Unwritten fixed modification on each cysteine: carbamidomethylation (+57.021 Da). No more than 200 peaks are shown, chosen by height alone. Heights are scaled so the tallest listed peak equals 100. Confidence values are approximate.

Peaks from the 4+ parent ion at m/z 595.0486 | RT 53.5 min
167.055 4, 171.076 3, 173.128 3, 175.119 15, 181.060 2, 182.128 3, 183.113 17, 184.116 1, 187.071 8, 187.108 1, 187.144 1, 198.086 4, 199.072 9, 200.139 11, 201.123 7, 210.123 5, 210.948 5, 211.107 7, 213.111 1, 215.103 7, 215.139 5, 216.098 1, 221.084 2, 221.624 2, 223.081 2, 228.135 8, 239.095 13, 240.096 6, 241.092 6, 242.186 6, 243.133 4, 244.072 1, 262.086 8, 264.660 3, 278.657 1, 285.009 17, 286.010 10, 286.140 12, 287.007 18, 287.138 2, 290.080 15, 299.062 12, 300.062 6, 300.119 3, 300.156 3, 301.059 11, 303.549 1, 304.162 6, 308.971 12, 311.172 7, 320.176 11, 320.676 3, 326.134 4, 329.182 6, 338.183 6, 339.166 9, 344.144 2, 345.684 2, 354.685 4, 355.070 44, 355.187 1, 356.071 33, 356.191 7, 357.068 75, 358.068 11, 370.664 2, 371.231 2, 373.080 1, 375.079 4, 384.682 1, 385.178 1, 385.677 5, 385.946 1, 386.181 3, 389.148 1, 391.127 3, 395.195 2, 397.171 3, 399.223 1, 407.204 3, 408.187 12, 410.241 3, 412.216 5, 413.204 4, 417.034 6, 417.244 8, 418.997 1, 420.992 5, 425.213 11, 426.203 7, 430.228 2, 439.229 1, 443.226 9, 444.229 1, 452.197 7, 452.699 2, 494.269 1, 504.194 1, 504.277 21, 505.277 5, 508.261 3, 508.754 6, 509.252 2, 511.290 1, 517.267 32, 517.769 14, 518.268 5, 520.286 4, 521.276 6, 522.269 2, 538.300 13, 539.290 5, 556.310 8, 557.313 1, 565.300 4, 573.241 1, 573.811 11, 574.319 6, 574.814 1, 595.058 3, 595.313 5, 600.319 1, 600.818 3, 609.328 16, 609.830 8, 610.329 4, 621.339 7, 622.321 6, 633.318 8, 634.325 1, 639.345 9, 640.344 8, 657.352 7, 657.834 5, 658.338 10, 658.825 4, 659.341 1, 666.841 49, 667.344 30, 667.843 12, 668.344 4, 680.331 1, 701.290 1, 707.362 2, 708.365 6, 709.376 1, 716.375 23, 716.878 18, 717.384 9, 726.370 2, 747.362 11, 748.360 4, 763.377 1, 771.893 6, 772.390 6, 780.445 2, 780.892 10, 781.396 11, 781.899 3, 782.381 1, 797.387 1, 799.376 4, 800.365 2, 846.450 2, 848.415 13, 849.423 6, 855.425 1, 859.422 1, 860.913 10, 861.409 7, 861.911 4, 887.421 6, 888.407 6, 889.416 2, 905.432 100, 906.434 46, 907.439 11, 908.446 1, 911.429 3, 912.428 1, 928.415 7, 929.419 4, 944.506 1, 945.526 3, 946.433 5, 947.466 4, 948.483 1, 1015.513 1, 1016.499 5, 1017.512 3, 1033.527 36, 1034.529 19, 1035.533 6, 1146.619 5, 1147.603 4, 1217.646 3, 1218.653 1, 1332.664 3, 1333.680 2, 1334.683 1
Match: QVQSLTCEVDALKGTNESLER, secure
Elemental formula: C97H165N29O38S | Calculated mass: 2376.1591 Da | Error: +2.6 ppm | Share of listed intensity explained: 65% | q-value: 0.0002 | Organism: Homo sapiens | Observed mass: 2376.165 Da | Residues the ladder does not order: Q1-V2
Assignments:
* 175.119 = y1 +R
* 304.162 = y2 +E
* 417.244 = y3 +L
* 504.277 = y4 +S
* 633.318 = y5 +E
* 747.362 = y6 +N
* 848.415 = y7 +T
* 905.432 = y8 +G
* 1033.527 = y9 +K
* 517.267 = y9^2+
* 1146.619 = y10 +L
* 573.811 = y10^2+
* 1217.646 = y11 +A
* 609.328 = y11^2+
* 1332.664 = y12 +D
* 666.841 = y12^2+
* 716.375 = y13^2+ +V
* 780.892 = y14^2+ +E
* 860.913 = y15^2+ +C
* 911.429 = y16^2+ +T
* 228.135 = b2 +QV
* 356.191 = b3 +Q
* 443.226 = b4 +S
* 556.310 = b5 +L
* 657.352 = b6 +T
* 946.433 = b8 +CE
* 287.138 = y2-17
* 887.421 = y8-18
* 888.407 = y8-17
* 1015.513 = y9-18
* 1016.499 = y9-17
* 508.261 = y9-18^2+
* 508.754 = y9-17^2+
* 565.300 = y10-17^2+
* 600.319 = y11-18^2+
* 600.818 = y11-17^2+
* 657.834 = y12-18^2+
* 707.362 = y13-18^2+
* 771.893 = y14-18^2+
* 210.123 = b2-18
* 211.107 = b2-17
* 338.183 = b3-18
* 339.166 = b3-17
* 425.213 = b4-18
* 426.203 = b4-17
* 538.300 = b5-18
* 539.290 = b5-17
* 639.345 = b6-18
* 799.376 = b7-18
* 800.365 = b7-17
* 928.415 = b8-18
* 200.139 = a2
* 173.128 = internal SL-28
* 183.113 = internal SL-18
* 187.071 = internal DA
* 187.108 = internal VD-28
* 187.144 = internal LT-28
* 198.086 = internal QS-18
* 201.123 = internal SL
* 215.103 = internal VD
* 215.139 = internal LT
* 216.098 = internal QS
* 242.186 = internal LK
* 243.133 = internal LE
* 262.086 = internal TC
* 286.140 = internal VDA
* 290.080 = internal CE
* 300.156 = internal DAL
* 311.172 = internal QSL-18
* 326.134 = internal EVD-18
* 329.182 = internal QSL
* 344.144 = internal EVD
* 389.148 = internal CEV
* 391.127 = internal TCE
* 399.223 = internal VDAL
* 430.228 = internal QSLT
* 184.116 = internal SL-18 isotope
* 444.229 = b4 isotope
* 505.277 = y4 isotope
* 509.252 = y9-17^2+ isotope
* 517.769 = y9^2+ isotope
* 518.268 = y9^2+ 2nd isotope
* 557.313 = b5 isotope
* 609.830 = y11^2+ isotope
* 610.329 = y11^2+ 2nd isotope
* 634.325 = y5 isotope
* 640.344 = b6-18 isotope
* 667.344 = y12^2+ isotope
* 667.843 = y12^2+ 2nd isotope
* 668.344 = y12^2+ 3rd isotope
* 716.878 = y13^2+ isotope
* 717.384 = y13^2+ 2nd isotope
* 748.360 = y6 isotope
* 772.390 = y14-18^2+ isotope
* 781.396 = y14^2+ isotope
* 781.899 = y14^2+ 2nd isotope
* 849.423 = y7 isotope
* 861.409 = y15^2+ isotope
* 861.911 = y15^2+ 2nd isotope
* 889.416 = y8-17 isotope
* 906.434 = y8 isotope
* 907.439 = y8 2nd isotope
* 908.446 = y8 3rd isotope
* 929.419 = b8-18 isotope
* 1034.529 = y9 isotope
* 1035.533 = y9 2nd isotope
* 1218.653 = y11 isotope

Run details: The origin of the sample is Homo sapiens. Digestion: trypsin. Instrument = Q Exactive HF; fragmentation = HCD.